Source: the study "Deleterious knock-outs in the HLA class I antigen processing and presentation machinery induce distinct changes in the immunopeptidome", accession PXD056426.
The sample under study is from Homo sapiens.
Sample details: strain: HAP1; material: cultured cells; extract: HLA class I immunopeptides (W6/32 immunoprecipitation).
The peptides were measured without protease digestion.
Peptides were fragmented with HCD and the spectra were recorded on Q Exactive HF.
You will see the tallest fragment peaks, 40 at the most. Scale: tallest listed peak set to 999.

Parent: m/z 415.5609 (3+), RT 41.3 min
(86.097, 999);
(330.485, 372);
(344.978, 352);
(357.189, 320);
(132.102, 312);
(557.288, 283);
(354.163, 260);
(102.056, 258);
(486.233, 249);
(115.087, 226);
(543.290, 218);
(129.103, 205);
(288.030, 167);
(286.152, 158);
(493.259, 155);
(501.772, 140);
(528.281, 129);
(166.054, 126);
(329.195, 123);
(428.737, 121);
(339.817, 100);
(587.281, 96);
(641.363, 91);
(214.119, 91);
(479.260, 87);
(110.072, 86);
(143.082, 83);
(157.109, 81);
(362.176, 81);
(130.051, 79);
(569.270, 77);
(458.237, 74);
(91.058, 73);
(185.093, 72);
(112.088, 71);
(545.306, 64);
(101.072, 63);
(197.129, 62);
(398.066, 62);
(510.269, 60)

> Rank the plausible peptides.
REAETLREQL
Confidence in the match: high, 99%
Not ruled out: none in contention

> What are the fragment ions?
86.097 (imm. L/I); 101.072 (imm. Q); 102.056 (imm. E); 112.088 (imm. R-NH3); 132.102 (y1); 286.152 (b2); 329.195 (a3); 357.189 (b3); 428.737 (b7++); 458.237 (a4); 486.233 (b4); 493.259 (b8++); 528.281 (y4-NH3); 545.306 (y4); 557.288 (b9++); 569.270 (b5-H2O); 587.281 (b5); 641.363 (y5-NH3)